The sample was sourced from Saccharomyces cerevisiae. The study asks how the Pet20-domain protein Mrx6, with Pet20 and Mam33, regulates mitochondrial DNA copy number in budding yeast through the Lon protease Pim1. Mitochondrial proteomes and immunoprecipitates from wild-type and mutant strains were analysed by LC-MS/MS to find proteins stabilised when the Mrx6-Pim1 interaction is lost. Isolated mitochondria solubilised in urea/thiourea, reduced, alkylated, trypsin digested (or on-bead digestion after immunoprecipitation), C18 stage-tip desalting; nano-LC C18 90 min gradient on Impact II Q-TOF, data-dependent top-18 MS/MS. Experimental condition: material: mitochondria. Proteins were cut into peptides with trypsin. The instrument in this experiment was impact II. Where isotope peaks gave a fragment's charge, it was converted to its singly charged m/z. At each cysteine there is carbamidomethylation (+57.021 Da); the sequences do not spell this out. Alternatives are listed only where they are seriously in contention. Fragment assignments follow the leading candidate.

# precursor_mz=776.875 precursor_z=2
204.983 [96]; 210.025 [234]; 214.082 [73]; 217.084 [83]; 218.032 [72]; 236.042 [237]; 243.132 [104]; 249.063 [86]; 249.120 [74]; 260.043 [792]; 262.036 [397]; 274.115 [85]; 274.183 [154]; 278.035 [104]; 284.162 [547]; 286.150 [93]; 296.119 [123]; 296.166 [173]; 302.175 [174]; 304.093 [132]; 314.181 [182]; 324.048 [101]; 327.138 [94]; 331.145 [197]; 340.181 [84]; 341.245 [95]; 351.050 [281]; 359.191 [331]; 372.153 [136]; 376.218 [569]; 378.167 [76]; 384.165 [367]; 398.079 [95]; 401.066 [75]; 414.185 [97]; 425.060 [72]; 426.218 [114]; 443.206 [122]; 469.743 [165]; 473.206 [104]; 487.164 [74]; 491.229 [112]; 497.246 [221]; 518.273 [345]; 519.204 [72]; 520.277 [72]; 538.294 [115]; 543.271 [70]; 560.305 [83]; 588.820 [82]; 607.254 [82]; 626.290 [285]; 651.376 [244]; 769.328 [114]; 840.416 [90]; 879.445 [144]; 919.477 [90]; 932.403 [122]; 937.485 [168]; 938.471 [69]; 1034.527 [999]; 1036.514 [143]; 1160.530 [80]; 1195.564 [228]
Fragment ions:
y11	1034.527
b3-H2O	284.162
y5	384.165
b4	359.191
y7	626.290
internal PPTIEI	651.376
y6	497.246
internal LGC	331.145
b3	302.175
y10	937.485
y4	327.138
y9	840.416
y10-H2O	919.477
Best match: STLGCPPTIEIGGGGH [confident, 99%]
Modified residues: only the fixed ones | Chemical formula: C65H105N19O23S | From protein: Mitochondrial phosphate carrier protein (MIR1, P23641) | Organism: Saccharomyces cerevisiae | Residues the ladder does not order: S1-L3, T8-I9, G13-H16